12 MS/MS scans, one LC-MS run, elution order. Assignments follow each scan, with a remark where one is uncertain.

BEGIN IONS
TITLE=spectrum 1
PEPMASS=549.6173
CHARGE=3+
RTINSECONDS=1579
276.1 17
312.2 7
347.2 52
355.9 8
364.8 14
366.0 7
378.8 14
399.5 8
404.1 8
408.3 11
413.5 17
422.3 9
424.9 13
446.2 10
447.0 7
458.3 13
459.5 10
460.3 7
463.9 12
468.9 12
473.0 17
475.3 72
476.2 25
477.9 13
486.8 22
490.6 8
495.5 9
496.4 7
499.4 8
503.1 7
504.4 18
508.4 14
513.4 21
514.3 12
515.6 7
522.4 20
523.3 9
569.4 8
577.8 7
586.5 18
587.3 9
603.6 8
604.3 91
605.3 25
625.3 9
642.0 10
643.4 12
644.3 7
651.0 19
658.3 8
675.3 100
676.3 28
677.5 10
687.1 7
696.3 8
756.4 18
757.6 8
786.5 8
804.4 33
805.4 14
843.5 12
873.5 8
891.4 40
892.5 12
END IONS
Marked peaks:
276.1 y2
347.2 y3
475.3 y4
604.3 y5
675.3 y6
804.4 y7
891.4 y8
446.2 y8++
643.4 b5
756.4 b6
378.8 b6++
843.5 b7
422.3 b7++
486.8 b8++
522.4 b9++
651.0 b11++
658.3 y6-NH3
625.3 b5-H2O
477.9 b8-H2O++
513.4 b9-H2O++
577.8 b10-H2O++
642.0 b11-H2O++
476.2 y4 isotope
605.3 y5 isotope
676.3 y6 isotope
757.6 b6 isotope
805.4 y7 isotope
892.5 y8 isotope
Match: TK(fo)KQELSEAEQATR, probability 0.40; TKK(fo)QELSEAEQATR, probability 0.35; (fo)-TKKQELSEAEQATR, probability 0.10
Localization is not certain.

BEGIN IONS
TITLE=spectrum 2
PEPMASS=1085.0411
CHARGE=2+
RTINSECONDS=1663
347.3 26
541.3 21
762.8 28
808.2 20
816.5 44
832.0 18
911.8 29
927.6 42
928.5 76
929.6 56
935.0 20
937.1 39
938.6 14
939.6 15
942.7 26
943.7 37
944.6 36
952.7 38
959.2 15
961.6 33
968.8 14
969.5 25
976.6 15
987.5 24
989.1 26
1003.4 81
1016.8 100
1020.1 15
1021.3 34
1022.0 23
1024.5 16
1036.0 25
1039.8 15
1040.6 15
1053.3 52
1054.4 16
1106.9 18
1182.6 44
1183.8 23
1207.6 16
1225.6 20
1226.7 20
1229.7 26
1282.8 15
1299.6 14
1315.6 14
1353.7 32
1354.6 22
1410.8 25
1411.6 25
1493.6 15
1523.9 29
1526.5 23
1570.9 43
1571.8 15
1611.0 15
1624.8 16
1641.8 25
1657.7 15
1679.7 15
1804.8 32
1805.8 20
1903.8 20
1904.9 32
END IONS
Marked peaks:
816.5 y8
944.6 y9
1182.6 y11
1410.8 y13
1570.9 y14
1641.8 y15
1804.8 y16
952.7 y17++
1016.8 y18++
987.5 b8
1225.6 b10
1353.7 b11
1523.9 b13
961.6 b17++
927.6 y9-NH3
1624.8 y15-NH3
969.5 b8-H2O
1207.6 b10-H2O
347.3 y3 or b3-H2O
541.3 y10++ or y5-H2O
1903.8 y17 or b17-H2O
1183.8 y11 isotope
1354.6 b11 isotope
1411.6 y13 isotope
1571.8 y14 isotope
1805.8 y16 isotope
Match: HKVYAC(cam)EVTHQGLSS(fo)PVTK, probability 0.45; HKVYAC(cam)EVTHQGLS(fo)SPVTK, probability 0.20; HKVYAC(cam)EVTHQGLSSPVT(fo)K, probability 0.15
Localization is not certain.

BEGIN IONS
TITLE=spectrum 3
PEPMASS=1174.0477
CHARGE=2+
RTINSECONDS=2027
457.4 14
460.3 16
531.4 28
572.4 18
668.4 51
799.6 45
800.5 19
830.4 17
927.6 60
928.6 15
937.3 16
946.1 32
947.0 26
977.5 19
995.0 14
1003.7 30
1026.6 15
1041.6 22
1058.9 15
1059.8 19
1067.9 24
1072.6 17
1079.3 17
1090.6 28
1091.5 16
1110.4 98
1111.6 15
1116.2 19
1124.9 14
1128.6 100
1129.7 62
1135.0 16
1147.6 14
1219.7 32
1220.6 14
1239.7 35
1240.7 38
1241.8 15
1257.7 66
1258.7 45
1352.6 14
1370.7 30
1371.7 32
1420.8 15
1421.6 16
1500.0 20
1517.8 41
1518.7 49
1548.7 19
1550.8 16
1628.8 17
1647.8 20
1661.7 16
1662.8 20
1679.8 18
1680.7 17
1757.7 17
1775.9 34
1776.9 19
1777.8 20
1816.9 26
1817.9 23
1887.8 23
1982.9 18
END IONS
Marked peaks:
460.3 y4
531.4 y5
668.4 y6
799.6 y7
927.6 y8
1041.6 y9
1128.6 y10
1257.7 y11
1370.7 y12
1517.8 y13
1775.9 y15
946.1 y16++
1003.7 y17++
1067.9 y18++
1124.9 y19++
457.4 b4
572.4 b5
830.4 b7
977.5 b8
1090.6 b9
1219.7 b10
1420.8 b12
1548.7 b13
1679.8 b14
1816.9 b15
1887.8 b16
1111.6 y10-NH3
1628.8 y14-H2O
1072.6 b9-H2O
1661.7 b14-H2O
1662.8 b14-NH3
1982.9 b17-H2O
800.5 y7 isotope
928.6 y8 isotope
1091.5 b9 isotope
1129.7 y10 isotope
1220.6 b10 isotope
1258.7 y11 isotope
1421.6 b12 isotope
1680.7 b14 isotope
1776.9 y15 isotope
1817.9 b15 isotope
Match: VNKDDEEFIESNKMHAIN(deam)GR, probability 0.95

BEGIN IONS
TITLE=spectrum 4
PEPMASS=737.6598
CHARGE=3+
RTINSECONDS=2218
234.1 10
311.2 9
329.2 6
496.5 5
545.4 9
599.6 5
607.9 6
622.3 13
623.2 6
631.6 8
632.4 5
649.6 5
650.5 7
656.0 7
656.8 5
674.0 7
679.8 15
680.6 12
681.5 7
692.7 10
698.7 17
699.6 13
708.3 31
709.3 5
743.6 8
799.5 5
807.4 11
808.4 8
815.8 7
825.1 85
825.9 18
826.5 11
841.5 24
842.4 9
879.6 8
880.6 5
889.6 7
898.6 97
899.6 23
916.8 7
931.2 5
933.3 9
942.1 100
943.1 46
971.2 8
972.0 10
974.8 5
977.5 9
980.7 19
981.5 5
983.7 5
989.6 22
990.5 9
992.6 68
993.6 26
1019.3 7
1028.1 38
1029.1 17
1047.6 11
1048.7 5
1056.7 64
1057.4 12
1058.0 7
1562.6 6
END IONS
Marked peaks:
234.1 y2
622.3 y5
807.4 y7
649.6 y11++
743.6 y13++
825.1 y14++
898.6 y15++
599.6 y15+++
942.1 y16++
992.6 y17++
1028.1 y18++
1056.7 y19++
329.2 b4
989.6 b18++
889.6 y15-H2O++
1047.6 y19-H2O++
311.2 b4-H2O
545.4 b6-H2O
708.3 b7-H2O
879.6 b16-H2O++
623.2 y5 isotope
709.3 b7-H2O isotope
Match: VGATSFYSTC(cam)QSN(deam)GKWSN(deam)SK, probability 0.70; VGATSFYSTC(cam)Q(deam)SNGKWSN(deam)SK, probability 0.15
Localization is not certain.

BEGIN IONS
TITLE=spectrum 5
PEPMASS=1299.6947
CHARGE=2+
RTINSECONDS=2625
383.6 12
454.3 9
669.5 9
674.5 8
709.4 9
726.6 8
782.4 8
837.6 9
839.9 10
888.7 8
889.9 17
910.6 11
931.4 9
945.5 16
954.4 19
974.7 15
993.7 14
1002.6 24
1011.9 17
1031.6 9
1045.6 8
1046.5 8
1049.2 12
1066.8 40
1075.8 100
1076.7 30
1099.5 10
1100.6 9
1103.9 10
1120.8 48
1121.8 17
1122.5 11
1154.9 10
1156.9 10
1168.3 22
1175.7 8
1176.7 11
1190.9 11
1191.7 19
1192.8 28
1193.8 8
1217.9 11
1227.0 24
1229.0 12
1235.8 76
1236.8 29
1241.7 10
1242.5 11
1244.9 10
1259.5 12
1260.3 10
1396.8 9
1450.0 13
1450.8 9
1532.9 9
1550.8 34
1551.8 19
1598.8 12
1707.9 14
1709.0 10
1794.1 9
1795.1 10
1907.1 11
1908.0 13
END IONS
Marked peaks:
454.3 y4
669.5 y6
782.4 y7
910.6 y8
1120.8 y10
1191.7 y11
1450.0 y13
1550.8 y14
1794.1 y17
1907.1 y18
954.4 y18++
1011.9 y19++
1075.8 y21++
1176.7 y23++
1532.9 y14-H2O
888.7 y17-H2O++
1066.8 y21-H2O++
674.5 b7-H2O
931.4 b10-H2O
1031.6 b11-NH3
1121.8 y10 isotope
1551.8 y14 isotope
1795.1 y17 isotope
1908.0 y18 isotope
Match: VFSN(deam)GADLSGVTEEAPLKLSKAVHK, probability 0.90

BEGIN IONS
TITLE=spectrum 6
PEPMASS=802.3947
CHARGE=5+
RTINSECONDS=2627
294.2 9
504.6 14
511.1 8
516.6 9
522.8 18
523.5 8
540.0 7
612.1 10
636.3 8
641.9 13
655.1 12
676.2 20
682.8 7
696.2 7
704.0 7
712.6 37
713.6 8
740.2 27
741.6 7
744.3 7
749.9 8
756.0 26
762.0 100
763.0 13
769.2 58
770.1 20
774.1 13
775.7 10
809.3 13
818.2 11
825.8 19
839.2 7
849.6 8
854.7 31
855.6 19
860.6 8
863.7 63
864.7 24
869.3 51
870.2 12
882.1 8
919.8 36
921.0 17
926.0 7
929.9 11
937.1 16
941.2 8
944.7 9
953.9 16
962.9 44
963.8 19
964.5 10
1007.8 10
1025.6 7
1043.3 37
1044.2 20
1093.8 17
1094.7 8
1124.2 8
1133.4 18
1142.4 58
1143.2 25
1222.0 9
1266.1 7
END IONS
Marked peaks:
839.2 y7
655.1 y11++
712.6 y12++
769.2 y13++
869.3 y15++
1043.3 y18++
1093.8 y19++
1142.4 y20++
762.0 y20+++
1222.0 y21++
294.2 b3
504.6 b9++
612.1 b11++
676.2 b12++
863.7 b15++
740.2 y6 or b13++
919.8 b25+++ or y16++
962.9 y17++ or b17++
Match: GHVLFRPTVSQQQSC(cam)PTC(cam)STSLLN(deam)GHFKVTYDVSR, probability 0.90

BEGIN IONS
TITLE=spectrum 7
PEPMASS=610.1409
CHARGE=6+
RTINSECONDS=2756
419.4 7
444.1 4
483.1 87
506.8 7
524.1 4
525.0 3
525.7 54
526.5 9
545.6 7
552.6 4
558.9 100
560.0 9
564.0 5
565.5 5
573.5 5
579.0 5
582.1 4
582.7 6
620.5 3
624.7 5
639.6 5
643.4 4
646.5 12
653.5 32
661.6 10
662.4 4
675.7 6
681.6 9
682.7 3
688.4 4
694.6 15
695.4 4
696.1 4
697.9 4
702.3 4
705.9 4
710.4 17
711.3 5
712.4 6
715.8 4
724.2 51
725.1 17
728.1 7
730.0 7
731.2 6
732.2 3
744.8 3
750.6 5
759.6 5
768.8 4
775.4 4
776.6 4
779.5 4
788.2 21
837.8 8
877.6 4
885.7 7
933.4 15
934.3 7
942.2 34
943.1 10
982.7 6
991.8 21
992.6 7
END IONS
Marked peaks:
724.2 y13++
788.2 y15++
933.4 b9
942.2 b18++
991.8 b19++
934.3 b9 isotope
Match: LGWAMTSADLNQDGHGDLVVGAPGYSRPGHIHIGR with an M+1 precursor, probability 0.85

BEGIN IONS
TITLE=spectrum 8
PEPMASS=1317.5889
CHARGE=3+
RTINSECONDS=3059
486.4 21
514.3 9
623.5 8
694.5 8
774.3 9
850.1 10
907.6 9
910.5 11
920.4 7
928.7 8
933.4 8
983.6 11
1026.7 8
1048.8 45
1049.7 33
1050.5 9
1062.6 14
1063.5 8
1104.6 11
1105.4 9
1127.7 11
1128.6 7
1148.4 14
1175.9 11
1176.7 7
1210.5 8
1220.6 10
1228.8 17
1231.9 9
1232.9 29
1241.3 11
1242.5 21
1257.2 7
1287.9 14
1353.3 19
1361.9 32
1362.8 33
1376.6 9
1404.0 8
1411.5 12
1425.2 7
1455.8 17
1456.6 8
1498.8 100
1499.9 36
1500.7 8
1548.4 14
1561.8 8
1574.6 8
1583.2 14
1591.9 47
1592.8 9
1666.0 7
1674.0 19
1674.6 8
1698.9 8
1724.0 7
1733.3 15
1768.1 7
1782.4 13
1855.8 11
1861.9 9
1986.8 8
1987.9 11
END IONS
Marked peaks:
486.4 y4
623.5 y5
694.5 y6
1127.7 y10
1561.8 y14
1698.9 y15
850.1 y15++
907.6 y16++
1048.8 y18++
1148.4 y20++
1228.8 y21++
1257.2 y22++
1361.9 y24++
1411.5 y25++
1498.8 y27++
1548.4 y28++
1591.9 y29++
1861.9 y33++
1733.3 b31++
1353.3 y24-H2O++
1210.5 b11-H2O
1026.7 y9 or y28-H2O+++
1128.6 y10 isotope
Match: DLC(cam)GC(cam)YSVSSVLPGC(cam)AQPWN(deam)HGETFTC(cam)TAAHPELK, probability 0.45; DLC(cam)GC(cam)YSVSSVLPGC(cam)AQ(deam)PWNHGETFTC(cam)TAAHPELK, probability 0.45
Localization is not certain.

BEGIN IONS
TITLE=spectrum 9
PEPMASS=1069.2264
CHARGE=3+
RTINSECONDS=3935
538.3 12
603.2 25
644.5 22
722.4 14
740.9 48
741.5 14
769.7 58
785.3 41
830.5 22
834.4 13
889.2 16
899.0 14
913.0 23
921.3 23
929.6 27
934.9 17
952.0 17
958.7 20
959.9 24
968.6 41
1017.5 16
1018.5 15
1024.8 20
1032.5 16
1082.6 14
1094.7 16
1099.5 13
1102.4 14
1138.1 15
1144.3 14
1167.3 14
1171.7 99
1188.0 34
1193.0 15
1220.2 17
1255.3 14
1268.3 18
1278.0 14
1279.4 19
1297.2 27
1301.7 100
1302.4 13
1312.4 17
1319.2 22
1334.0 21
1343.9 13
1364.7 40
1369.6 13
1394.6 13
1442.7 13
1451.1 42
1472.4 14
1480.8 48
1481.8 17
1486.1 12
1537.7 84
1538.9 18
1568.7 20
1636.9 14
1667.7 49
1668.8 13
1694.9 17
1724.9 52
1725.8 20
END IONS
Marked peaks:
603.2 y6
830.5 y8
929.6 y9
1171.7 y11
1480.8 y14
740.9 y14++
1537.7 y15
769.7 y15++
1636.9 y16
921.3 y18++
1297.2 y24++
1102.4 b9
1364.7 b11
1568.7 b13
785.3 b13++
1667.7 b14
834.4 b14++
1724.9 b15
1017.5 b18++
1188.0 b21++
1301.7 b23++
1394.6 b25++
1451.1 b26++
1481.8 y14 isotope
1538.9 y15 isotope
1668.8 b14 isotope
1725.8 b15 isotope
Match: NPREDYLDVYVFGVGPLVNQVNINALASK with an M+1 precursor, probability 0.90

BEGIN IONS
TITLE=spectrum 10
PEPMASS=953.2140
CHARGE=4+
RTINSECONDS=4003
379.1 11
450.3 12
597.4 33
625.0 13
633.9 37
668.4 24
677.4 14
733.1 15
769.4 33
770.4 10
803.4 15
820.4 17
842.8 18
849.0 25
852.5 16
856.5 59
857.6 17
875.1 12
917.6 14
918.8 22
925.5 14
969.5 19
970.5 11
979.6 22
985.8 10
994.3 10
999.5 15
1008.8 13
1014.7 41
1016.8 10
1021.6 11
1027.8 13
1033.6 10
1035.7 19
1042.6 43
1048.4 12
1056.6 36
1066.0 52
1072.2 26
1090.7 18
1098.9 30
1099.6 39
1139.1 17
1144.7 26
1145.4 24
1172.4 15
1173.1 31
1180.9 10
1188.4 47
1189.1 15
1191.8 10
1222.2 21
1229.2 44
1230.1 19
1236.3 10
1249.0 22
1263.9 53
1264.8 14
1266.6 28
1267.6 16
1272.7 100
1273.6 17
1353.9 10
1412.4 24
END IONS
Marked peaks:
379.1 y3
450.3 y4
597.4 y5
668.4 y6
769.4 y7
856.5 y8
969.5 y9
1056.6 y10
1266.6 y12
633.9 y12++
1353.9 y13
677.4 y13++
1042.6 b18++
1098.9 b19++
1172.4 b20++
1229.2 b21++
1272.7 b22++
1014.7 b27+++
1072.2 b29+++
1188.4 b32+++
1033.6 b18-H2O++
1412.4 b25-H2O++
985.8 b26+++ or b17++
770.4 y7 isotope
857.6 y8 isotope
970.5 y9 isotope
Match: FATTFYQHLADSKNDN(deam)DNIFLSPLSISTAFAMTK, probability 0.30; FATTFYQHLADSKN(deam)DNDNIFLSPLSISTAFAMTK, probability 0.30; FATTFYQHLADSKNDNDN(deam)IFLSPLSISTAFAMTK, probability 0.20; FATTFYQ(deam)HLADSKNDNDNIFLSPLSISTAFAMTK, probability 0.10
Localization is not certain.

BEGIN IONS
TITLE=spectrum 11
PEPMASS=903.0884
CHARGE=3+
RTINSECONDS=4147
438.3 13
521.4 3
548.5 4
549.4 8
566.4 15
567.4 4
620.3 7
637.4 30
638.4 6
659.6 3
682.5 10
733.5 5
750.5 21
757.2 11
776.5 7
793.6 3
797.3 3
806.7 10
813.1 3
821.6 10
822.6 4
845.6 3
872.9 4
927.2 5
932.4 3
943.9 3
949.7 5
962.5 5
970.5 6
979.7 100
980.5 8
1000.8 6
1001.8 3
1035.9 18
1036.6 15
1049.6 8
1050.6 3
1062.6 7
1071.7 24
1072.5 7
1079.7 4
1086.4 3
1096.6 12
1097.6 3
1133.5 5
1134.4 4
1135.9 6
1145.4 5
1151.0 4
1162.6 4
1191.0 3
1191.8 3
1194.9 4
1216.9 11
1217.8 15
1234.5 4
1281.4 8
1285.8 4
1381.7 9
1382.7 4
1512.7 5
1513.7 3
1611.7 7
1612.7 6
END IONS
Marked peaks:
438.3 y3
566.4 y4
637.4 y5
750.5 y6
821.6 y7
949.7 y8
1096.6 y9
1162.6 y21++
1133.5 b11
1234.5 b12
1381.7 b13
1512.7 b14
757.2 b14++
1611.7 b15
806.7 b15++
943.9 b17++
979.7 b18++
1035.9 b19++
1071.7 b20++
1216.9 b22++
733.5 y6-NH3
1079.7 y9-NH3
682.5 b13-H2O++
970.5 b18-H2O++
567.4 y4 isotope
638.4 y5 isotope
822.6 y7 isotope
1097.6 y9 isotope
1134.4 b11 isotope
1382.7 b13 isotope
1513.7 b14 isotope
1612.7 b15 isotope
Match: YYGGGYGS(fo)TQATFMVFQALAQYQK, probability 0.60; YYGGGYGST(fo)QATFMVFQALAQYQK, probability 0.25
Localization is not certain.

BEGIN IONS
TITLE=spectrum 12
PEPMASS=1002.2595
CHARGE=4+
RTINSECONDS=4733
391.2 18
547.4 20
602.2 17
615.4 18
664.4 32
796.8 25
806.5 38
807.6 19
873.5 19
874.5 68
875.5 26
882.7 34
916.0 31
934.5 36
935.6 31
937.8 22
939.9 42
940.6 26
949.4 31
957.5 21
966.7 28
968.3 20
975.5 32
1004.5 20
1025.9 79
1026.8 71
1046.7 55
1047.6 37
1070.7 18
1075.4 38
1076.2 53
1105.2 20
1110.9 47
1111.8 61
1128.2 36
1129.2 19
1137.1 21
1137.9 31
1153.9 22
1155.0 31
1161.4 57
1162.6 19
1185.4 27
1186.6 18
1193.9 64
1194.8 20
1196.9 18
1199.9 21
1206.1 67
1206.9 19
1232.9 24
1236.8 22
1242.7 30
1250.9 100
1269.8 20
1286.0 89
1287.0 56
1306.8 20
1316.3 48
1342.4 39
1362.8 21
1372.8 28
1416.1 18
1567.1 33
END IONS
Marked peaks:
391.2 y3
547.4 y5
874.5 y8
1046.7 y10
1161.4 y11
1128.2 y21++
1004.5 y28+++
1137.1 b21++
1193.9 b22++
1306.8 b12-H2O or b24-H2O++
875.5 y8 isotope
1047.6 y10 isotope
Match: GIEILNQVQESLPELSNHASILIMLTDGDPTEGVTDR with an M+1 precursor, probability 0.35; GIEILNQVQESLPELSN(deam)HASILIMLTDGDPTEGVTDR, probability 0.20; GIEILN(deam)QVQESLPELSNHASILIMLTDGDPTEGVTDR, probability 0.10; GIEILNQVQ(deam)ESLPELSNHASILIMLTDGDPTEGVTDR, probability 0.10

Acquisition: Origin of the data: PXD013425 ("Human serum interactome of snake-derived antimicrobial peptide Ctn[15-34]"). The biological source of the sample is Homo sapiens. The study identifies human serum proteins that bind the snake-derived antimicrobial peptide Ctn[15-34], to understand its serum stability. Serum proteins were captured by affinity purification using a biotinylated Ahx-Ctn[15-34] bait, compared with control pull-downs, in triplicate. The proteins were cleaved with trypsin. The fragmentation method was CID, and the measurements were made on LTQ Orbitrap Velos. Low-resolution MS/MS; allow 0.5 m/z on fragment masses.